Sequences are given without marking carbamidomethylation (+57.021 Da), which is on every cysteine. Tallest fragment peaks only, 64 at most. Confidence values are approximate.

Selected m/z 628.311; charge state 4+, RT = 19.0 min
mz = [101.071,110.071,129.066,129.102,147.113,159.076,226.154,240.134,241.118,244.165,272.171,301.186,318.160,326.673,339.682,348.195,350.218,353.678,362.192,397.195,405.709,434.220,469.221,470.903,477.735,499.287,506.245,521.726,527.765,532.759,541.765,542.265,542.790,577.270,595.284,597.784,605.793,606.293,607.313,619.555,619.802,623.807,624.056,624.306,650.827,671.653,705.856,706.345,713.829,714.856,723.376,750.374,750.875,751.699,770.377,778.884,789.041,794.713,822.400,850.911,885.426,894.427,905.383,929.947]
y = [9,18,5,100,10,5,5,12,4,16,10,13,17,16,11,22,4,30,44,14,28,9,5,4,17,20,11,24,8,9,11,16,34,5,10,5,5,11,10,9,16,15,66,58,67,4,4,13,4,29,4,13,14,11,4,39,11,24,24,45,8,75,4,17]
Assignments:
ion	m/z
immonium Q	101.071
immonium H	110.071
int GA	129.066
y1-H2O	129.102
y1	147.113
int AS	159.076
y2-H2O	226.154
b2-H2O	240.134
b2-NH3	241.118
y2	244.165
y3	301.186
b5-NH3^2	318.160
b5^2	326.673
b6-NH3^2	353.678
b6^2	362.192
b7-NH3^2	397.195
b7^2	405.709
b8^2	434.220
b9-NH3^2	469.221
b9^2	477.735
y5	499.287
b10^2	506.245
b11-H2O^2	532.759
b11^2	541.765
y11^2	542.790
b12^2	605.793
y12^2	607.313
precursor-H2O^4	623.807
precursor-NH3^4	624.056
precursor-NH3^4 13C	624.306
y13^2	650.827
y14-H2O^2	705.856
b6-NH3	706.345
b14^2	713.829
y14^2	714.856
b6	723.376
y15^2	750.374
y15^2 13C	750.875
y23^3	751.699
y16-NH3^2	770.377
y16^2	778.884
y24^3	794.713
y17^2	822.400
y18^2	850.911
y19-H2O^2	885.426
y19^2	894.427
y20^2	929.947
Best hit: KEKEHASGSGAQSEAAGRTEPTGPK 99%
Modifications: none
Formula: C102H168N34O40
Intensity explained: 85%
Observed mass: 2509.215 Da
Order not shown by the fragments: K3-H5, A15-E20, P21-T22

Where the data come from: The sample under study is from Homo sapiens. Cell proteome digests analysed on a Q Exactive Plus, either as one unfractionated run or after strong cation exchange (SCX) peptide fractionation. Conditions of this sample: method: strong cation exchange fractionation; extract: strong cation exchange peptide fraction; fraction: SCX fraction 5. The proteins were cleaved with trypsin. Spectra were acquired by HCD fragmentation.